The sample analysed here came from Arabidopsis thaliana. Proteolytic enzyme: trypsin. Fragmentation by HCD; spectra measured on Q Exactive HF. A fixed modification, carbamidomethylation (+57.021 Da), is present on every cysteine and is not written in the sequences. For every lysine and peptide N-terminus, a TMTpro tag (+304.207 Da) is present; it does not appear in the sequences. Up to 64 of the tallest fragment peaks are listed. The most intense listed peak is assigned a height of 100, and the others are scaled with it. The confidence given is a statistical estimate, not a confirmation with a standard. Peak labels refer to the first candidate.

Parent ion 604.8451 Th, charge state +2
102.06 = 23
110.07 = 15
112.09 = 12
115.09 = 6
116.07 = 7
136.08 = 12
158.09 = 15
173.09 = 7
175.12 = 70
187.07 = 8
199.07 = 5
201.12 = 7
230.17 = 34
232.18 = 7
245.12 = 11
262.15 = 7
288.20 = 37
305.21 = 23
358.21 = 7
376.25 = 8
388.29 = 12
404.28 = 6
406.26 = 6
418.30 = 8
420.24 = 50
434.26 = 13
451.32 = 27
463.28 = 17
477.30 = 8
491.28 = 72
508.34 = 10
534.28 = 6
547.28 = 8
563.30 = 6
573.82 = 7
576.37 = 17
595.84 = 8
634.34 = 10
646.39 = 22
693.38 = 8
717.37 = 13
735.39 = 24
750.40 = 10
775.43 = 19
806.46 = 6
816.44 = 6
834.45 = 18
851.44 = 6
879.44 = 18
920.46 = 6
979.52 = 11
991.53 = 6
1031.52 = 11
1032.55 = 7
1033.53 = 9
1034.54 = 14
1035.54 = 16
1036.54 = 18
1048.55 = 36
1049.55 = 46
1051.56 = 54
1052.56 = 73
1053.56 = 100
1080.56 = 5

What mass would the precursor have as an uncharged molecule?
1207.676 Da [(m/z − 1.00728) × 2].

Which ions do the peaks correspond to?
imm E (102.06); imm R-NH3 (112.09); y1-NH3 (158.09); y1 (175.12); y2-NH3 (245.12); y2 (262.15); tag ion (305.21); y3-NH3 (358.21); a1 (406.26); b1 (434.26); b2 (563.30); precursor-H2O++ (595.84); b3 (634.34); y6 (646.39); b4-H2O (717.37); b4 (735.39); y7 (775.43); a5 (806.46); b5-H2O (816.44); b5 (834.45)

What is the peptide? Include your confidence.
EEATVLSR
Chance of being right: 0.99

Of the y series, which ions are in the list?
y1, y2, y6 and y7.

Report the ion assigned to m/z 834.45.
Peak m/z 834.45 -> b5: the first 5 residues (EEATV), charge 1+.

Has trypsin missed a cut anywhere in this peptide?
Zero missed sites.

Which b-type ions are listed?
b1, b2, b3, b4 and b5.